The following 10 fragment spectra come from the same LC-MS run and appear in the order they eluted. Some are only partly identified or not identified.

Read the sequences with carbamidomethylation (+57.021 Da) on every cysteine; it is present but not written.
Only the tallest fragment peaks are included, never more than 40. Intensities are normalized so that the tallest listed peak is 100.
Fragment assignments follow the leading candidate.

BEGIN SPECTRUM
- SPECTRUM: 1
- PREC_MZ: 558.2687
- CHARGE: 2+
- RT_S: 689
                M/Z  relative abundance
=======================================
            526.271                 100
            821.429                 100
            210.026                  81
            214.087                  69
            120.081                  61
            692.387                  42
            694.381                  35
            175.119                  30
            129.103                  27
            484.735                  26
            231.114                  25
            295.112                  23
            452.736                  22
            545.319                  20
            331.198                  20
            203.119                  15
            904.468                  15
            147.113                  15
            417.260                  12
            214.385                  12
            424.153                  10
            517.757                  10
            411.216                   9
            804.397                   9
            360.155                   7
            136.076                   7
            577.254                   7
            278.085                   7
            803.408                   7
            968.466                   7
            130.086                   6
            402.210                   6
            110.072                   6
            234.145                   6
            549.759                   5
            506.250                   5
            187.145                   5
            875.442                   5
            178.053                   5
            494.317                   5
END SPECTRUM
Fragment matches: y1 (175.119) | y3 (417.260) | y4 (545.319) | y5 (692.387) | y6 (821.429) | y6^2 (411.216) | y7 (968.466) | y7^2 (484.735) | b2 (295.112) | b3 (424.153) | y6-NH3 (804.397) | y6-H2O^2 (402.210) | y7-CH4SO (904.468) | y7-CH4SO^2 (452.736) | b2-CH4SO (231.114) | b3-CH4SO (360.155) | prec-CH4SO^2 (526.271) | prec-NH3^2 (549.759) | imm. F (120.081)
ID: FM(+15.99)EFQNKR (prob. 99%)
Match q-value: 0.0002

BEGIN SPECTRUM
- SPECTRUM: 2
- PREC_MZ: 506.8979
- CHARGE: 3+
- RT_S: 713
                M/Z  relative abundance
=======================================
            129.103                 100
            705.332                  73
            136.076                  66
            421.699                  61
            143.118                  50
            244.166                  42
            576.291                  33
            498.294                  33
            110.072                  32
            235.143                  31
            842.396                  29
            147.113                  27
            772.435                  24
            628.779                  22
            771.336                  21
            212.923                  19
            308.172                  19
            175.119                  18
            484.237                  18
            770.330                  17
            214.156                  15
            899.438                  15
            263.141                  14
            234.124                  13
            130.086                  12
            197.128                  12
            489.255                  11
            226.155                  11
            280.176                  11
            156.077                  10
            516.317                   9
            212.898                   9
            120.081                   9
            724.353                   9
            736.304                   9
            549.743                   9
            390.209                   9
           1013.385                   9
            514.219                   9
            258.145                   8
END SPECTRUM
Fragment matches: y1 (147.113) | y2 (244.166) | y9^2 (549.743) | y11^2 (628.779) | b2 (263.141) | y1-H2O (129.103) | y1-NH3 (130.086) | y2-H2O (226.155) | a2 (235.143) | imm. H (110.072) | imm. Y (136.076)
ID: VYSAMGNHDYHPK (prob. 90%)
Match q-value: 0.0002

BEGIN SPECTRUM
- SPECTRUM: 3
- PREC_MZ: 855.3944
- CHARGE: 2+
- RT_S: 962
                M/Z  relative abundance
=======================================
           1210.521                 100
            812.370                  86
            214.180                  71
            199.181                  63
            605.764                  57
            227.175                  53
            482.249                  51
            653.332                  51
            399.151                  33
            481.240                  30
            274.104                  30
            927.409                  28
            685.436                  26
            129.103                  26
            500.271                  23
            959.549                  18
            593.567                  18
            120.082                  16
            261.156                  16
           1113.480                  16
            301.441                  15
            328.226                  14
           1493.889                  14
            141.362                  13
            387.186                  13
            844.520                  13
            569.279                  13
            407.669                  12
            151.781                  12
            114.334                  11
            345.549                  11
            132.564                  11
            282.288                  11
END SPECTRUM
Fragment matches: y7 (812.370) | y8 (927.409) | y10 (1113.480) | y11 (1210.521) | y11^2 (605.764) | b2 (227.175) | b3 (328.226) | b5 (500.271) | y1-H2O (129.103) | a2 (199.181) | TGD internal (274.104) | LTGD internal (387.186) | DPGE internal (399.151)
ID: ILTGDPGEDPECHAAK (prob. 90%)
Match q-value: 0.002

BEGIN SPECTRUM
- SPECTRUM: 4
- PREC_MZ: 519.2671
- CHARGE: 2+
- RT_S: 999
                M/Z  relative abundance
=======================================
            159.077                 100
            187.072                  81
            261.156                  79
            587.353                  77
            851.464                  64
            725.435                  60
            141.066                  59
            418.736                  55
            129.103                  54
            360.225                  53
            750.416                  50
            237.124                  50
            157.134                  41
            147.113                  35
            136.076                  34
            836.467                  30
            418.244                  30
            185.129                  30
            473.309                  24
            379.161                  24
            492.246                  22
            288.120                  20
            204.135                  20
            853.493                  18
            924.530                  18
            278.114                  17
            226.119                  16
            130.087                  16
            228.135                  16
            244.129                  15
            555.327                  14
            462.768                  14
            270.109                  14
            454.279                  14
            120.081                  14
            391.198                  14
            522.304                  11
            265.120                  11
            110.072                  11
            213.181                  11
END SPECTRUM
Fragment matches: y1 (147.113) | y2 (261.156) | y3 (360.225) | y4 (473.309) | y5 (587.353) | y6 (750.416) | y7 (851.464) | b2 (187.072) | b3 (288.120) | y1-H2O (129.103) | y1-NH3 (130.087) | y2-NH3 (244.129) | b3-H2O (270.109) | a2 (159.077) | NI internal (228.135) | TY-CO internal (237.124) | TY internal (265.120) | YN internal (278.114) | TYN internal (379.161) | YNI internal (391.198) | TYNI internal (492.246) | imm. Y (136.076)
ID: GETYNIVNK (prob. 99%)
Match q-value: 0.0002
Probable second peptide in the scan: LAQGLTHLGK, charge 2, m/z 519.31; its peaks: b2 (185.129) | y2 (204.135) | y4 (454.279) | y5 (555.327) | y7 (725.435) | y8 (853.493) | y9 (924.530)

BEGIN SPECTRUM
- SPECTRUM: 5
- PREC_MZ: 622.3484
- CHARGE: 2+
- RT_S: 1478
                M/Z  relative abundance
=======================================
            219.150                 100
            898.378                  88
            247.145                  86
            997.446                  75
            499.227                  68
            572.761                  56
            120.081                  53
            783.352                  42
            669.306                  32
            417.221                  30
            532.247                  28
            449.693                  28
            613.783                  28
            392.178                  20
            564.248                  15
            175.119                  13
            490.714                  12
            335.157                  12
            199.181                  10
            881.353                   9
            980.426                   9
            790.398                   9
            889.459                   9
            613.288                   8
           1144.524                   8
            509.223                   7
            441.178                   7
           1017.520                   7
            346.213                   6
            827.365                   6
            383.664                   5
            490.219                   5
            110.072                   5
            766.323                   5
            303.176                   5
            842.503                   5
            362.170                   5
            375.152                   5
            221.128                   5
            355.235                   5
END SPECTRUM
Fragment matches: y7 (790.398) | y8 (889.459) | y9 (1017.520) | b3 (355.235) | a2 (199.181)
ID: IIQVATENVEK (prob. 90%)
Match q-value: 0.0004

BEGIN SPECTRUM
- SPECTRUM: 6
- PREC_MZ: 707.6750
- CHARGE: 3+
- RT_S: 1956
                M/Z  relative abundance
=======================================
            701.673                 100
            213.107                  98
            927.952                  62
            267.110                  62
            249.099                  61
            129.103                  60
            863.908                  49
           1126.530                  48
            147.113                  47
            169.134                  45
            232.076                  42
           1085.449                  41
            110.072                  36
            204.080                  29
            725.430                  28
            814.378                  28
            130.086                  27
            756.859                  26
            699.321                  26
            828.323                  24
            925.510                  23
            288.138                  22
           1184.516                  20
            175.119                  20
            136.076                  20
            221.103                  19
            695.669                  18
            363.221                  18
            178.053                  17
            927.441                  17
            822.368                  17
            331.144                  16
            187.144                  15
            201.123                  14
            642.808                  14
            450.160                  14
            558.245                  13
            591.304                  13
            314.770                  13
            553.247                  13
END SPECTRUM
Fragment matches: y1 (147.113) | y6 (725.430) | y6^2 (363.221) | y8 (925.510) | y11^2 (642.808) | y13^2 (756.859) | y14^2 (814.378) | y15^2 (863.908) | y16^2 (927.952) | b2 (267.110) | y1-H2O (129.103) | y1-NH3 (130.086) | b2-H2O (249.099) | prec-H2O^3 (701.673) | LS internal (201.123) | imm. H (110.072)
ID: EHKVDLDDDEAEHQLSLK (prob. 90%)
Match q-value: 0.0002

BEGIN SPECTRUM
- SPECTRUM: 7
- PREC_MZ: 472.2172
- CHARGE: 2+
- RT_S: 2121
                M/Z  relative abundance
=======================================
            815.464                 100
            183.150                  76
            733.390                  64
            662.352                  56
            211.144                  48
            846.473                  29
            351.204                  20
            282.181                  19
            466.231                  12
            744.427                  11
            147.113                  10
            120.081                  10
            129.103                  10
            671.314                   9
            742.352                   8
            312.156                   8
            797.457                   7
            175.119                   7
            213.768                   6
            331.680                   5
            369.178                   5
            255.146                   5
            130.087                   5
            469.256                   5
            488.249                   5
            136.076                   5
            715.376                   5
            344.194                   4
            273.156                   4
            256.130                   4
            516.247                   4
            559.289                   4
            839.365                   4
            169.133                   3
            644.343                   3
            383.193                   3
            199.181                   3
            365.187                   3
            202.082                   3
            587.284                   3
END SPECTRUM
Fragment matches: y1 (175.119) | y3 (469.256) | y5 (671.314) | y6 (742.352) | b2 (202.082) | imm. F (120.081)
ID: NSASDFFR (prob. 90%)
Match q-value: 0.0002

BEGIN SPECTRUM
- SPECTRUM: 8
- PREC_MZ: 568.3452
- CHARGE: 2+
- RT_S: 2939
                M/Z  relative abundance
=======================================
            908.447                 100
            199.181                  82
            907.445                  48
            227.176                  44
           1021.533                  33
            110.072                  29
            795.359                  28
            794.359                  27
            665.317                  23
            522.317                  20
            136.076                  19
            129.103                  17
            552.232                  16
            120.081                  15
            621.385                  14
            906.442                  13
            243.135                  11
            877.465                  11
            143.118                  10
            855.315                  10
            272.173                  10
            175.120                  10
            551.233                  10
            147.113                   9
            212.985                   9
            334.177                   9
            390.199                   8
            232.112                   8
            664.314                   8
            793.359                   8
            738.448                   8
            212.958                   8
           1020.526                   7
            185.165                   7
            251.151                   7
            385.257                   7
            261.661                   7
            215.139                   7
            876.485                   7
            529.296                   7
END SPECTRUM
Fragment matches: y1 (147.113) | y6 (738.448) | y1-H2O (129.103) | a2 (143.118) | imm. H (110.072)
ID: AVNILVELHK (prob. 60%)

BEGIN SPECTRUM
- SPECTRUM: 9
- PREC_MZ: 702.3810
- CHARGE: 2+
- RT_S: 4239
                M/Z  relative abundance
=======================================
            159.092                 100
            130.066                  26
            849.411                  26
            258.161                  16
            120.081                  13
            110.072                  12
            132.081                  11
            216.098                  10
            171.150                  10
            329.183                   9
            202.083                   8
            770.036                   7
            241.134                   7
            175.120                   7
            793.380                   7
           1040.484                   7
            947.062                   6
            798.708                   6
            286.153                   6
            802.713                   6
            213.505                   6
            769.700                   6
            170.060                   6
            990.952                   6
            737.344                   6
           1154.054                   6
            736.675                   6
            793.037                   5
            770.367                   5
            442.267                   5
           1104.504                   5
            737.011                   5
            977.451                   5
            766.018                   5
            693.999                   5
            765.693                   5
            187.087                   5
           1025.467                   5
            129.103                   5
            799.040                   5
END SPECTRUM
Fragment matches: y1 (175.120) | y7 (849.411) | b3 (329.183) | b4 (442.267) | imm. F (120.081)
ID: LTNLLPFSEDVR (prob. 90%)
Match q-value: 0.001

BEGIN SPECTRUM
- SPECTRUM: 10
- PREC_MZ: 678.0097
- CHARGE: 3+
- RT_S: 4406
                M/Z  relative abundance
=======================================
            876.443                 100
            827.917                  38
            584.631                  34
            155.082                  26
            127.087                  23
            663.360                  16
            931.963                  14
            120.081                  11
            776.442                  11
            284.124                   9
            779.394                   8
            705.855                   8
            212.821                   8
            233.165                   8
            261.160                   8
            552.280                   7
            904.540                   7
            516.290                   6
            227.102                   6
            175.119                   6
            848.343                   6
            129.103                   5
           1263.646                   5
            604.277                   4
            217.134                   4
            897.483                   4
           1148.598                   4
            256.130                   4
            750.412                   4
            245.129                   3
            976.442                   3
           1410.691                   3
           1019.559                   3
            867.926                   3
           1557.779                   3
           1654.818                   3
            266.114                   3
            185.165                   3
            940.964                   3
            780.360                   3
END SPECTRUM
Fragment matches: y1 (175.119) | y14^2 (780.360) | b2 (261.160) | y4-NH3^2 (245.129) | a2 (233.165) | imm. F (120.081)
ID: FIVLCGDLVHAM(+15.99)PGSPFR (prob. 60%)
Probable second peptide in the scan: GPEPPFFDEDKLFNQVR, charge 3, m/z 679.00; its peaks: b2 (155.082) | b3 (284.124) | y4 (516.290) | y5 (663.360) | y6 (776.442) | y7 (904.540) | y8 (1019.559) | y9 (1148.598) | y12 (1557.779) | y13 (1654.818)

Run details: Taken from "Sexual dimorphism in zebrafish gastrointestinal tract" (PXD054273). Species of origin: Danio rerio. Sample conditions: material: gastrointestinal tract. Peptides were generated by digestion with trypsin. Which instrument and fragmentation? Q Exactive HF and HCD.